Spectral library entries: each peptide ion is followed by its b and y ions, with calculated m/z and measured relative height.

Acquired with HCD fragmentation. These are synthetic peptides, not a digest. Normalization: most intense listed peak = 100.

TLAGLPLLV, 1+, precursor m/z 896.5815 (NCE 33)
441.307/100 <y4>; 343.198/45 <b4>; 231.170/40 <y2>; 215.139/21 <b2>; 456.282/17 <b5>
553.334/14 <b6>; 344.254/11 <y3>; 554.391/10 <y5>

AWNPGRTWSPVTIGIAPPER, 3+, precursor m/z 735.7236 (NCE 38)
498.267/100 <y4>; 739.410/98 <y7>; 569.304/55 <y5>; 258.124/48 <b2>; 175.119/35 <y1>
953.541/27 <y9>; 682.388/23 <y6>; 917.502/21 <y17²⁺>; 852.494/19 <y8>; 1056.501/16 <b9>
401.214/14 <y3>; 974.524/12 <y18²⁺>; 372.167/11 <b3>; 249.637/9 <y4²⁺>; 1149.663/6 <y11>
1252.622/6 <b11>; 1523.775/5 <b14>; 1523.822/5 <y14>; 969.469/4 <b8>; 783.390/4 <b7>
1353.670/4 <b12>; 1052.610/4 <y10>; 577.281/2 <b10²⁺>; 1236.695/2 <y12>; 677.339/2 <b12²⁺>
1422.774/2 <y13>; 304.162/2 <y2>; 1067.563/2 <y19²⁺>; 528.754/1 <b9²⁺>; 285.156/1 <y5²⁺>
392.198/1 <b7²⁺>; 626.815/1 <b11²⁺>; 840.465/1 <y15²⁺>; 370.208/1 <y7²⁺>

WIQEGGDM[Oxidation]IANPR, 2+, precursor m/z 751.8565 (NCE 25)
272.172/100 <y2>; 602.275/61 <y11²⁺>; 946.441/51 <y9>; 1203.542/49 <y11>; 1075.484/45 <y10>
300.171/27 <b2>; 386.215/25 <y3>; 428.229/24 <b3>; 457.252/19 <y4>; 889.420/16 <y8>
557.272/13 <b4>; 1231.541/12 <b11>; 717.371/9 <y6>; 658.817/8 <y12²⁺>; 1117.498/7 <b10>
1046.461/6 <b9>; 832.398/5 <y7>; 614.293/5 <b5>; 933.377/4 <b8>; 1316.626/3 <y12>
786.342/3 <b7>; 671.315/2 <b6>; 175.119/2 <y1>; 473.724/2 <y9²⁺>; 538.245/1 <y10²⁺>

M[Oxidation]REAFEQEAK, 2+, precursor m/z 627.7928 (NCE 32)
218.150/100 <y2>; 147.113/64 <y1>; 780.334/47 <b6>; 1037.436/45 <b8>; 908.393/29 <b7>
651.292/25 <b5>; 1108.473/24 <b9>; 454.700/17 <b7²⁺>; 519.221/17 <b8²⁺>; 347.193/16 <y3>
475.251/15 <y4>; 390.671/15 <b6²⁺>; 504.223/11 <b4>; 951.442/9 <y8>; 604.294/8 <y5>
822.399/8 <y7>; 751.362/6 <y6>; 433.186/4 <b3>; 304.144/4 <b2>; 554.275/4 <y9²⁺>

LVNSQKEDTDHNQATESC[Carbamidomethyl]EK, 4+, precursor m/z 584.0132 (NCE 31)
707.631/100 <y18³⁺>; 740.654/40 <y19³⁺>; 213.160/33 <b2>; 824.345/28 <y7>; 753.308/25 <y6>
523.218/21 <y4>; 147.113/18 <y1>; 652.261/17 <y5>; 276.155/15 <y2>; 669.617/14 <y17³⁺>
832.329/13 <y14²⁺>; 952.404/12 <y8>; 710.294/11 <y12²⁺>; 767.807/11 <y13²⁺>; 896.376/11 <y15²⁺>
1066.447/10 <y9>; 602.257/9 <y10²⁺>; 960.405/4 <y16²⁺>; 327.203/2 <b3>

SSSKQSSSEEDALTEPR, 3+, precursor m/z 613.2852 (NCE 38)
272.172/100 <y2>; 502.262/72 <y4>; 615.346/42 <y5>; 686.383/30 <y6>; 801.410/22 <y7>
175.119/20 <y1>; 518.257/13 <b5>; 175.071/12 <b2>; 401.209/11 <y7²⁺>; 401.214/11 <y3>
930.453/10 <y8>; 605.289/9 <b6>; 692.321/5 <b7>; 908.396/4 <b9>; 779.353/4 <b8>
390.198/3 <b4>; 1152.465/3 <b11>; 1059.495/2 <y9>

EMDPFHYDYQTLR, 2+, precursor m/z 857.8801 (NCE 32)
958.463/100 <y7>; 548.265/94 <y8²⁺>; 670.325/93 <y10²⁺>; 680.373/59 <y5>; 1095.522/58 <y8>
795.400/50 <y6>; 175.119/22 <y1>; 1339.643/21 <y10>; 1242.590/18 <y9>; 621.799/17 <y9²⁺>
727.839/16 <y11²⁺>; 389.251/8 <y3>; 757.297/7 <b6>; 517.309/7 <y4>; 376.117/6 <b3>
261.090/6 <b2>; 1035.388/5 <b8>; 793.359/5 <y12²⁺>; 288.203/5 <y2>; 1454.670/4 <y11>
920.361/3 <b7>; 473.170/2 <b4>; 1326.510/1 <b10>

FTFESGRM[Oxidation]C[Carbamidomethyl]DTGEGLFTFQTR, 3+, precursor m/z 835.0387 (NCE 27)
799.410/100 <y6>; 1127.996/54 <y19²⁺>; 652.341/54 <y5>; 969.515/48 <y8>; 989.941/46 <y17²⁺>
249.123/37 <b2>; 796.311/30 <b14²⁺>; 1054.462/30 <y18²⁺>; 551.294/20 <y4>; 946.425/19 <y16²⁺>
1155.579/18 <y10>; 1178.520/17 <y20²⁺>; 912.494/15 <y7>; 175.119/10 <y1>; 276.167/10 <y2>
525.234/10 <b4>; 1098.558/10 <y9>; 825.389/8 <b7>; 767.800/8 <b13²⁺>; 703.279/6 <b12²⁺>
400.208/6 <y6²⁺>

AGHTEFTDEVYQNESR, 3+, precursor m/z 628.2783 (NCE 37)
796.358/100 <y6>; 633.295/61 <y5>; 505.237/59 <y4>; 262.151/45 <y2>; 988.401/29 <b9>
175.119/28 <y1>; 496.215/25 <b5>; 859.358/25 <b8>; 266.125/22 <b3>; 643.283/21 <b6>
367.172/19 <b4>; 391.194/15 <y3>; 895.427/15 <y7>; 744.331/9 <b7>; 1087.469/9 <b10>
129.066/7 <b2>; 430.183/6 <b8²⁺>; 322.145/5 <b6²⁺>; 398.683/3 <y6²⁺>; 1024.469/2 <y8>

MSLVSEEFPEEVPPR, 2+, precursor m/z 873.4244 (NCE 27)
369.224/100 <y3>; 1315.616/96 <y11>; 823.431/84 <y7>; 970.499/46 <y8>; 332.164/44 <b3>
1099.542/31 <y9>; 1228.584/25 <y10>; 1414.685/17 <y12>; 431.232/14 <b4>; 923.418/11 <b8>
219.080/11 <b2>; 468.293/9 <y4>; 776.349/9 <b7>; 175.119/7 <y1>; 518.264/7 <b5>
1377.624/5 <b12>; 1278.556/5 <b11>; 272.172/4 <y2>; 597.336/3 <y5>; 1527.769/3 <y13>
764.388/3 <y13²⁺>; 647.307/2 <b6>; 726.378/2 <y6>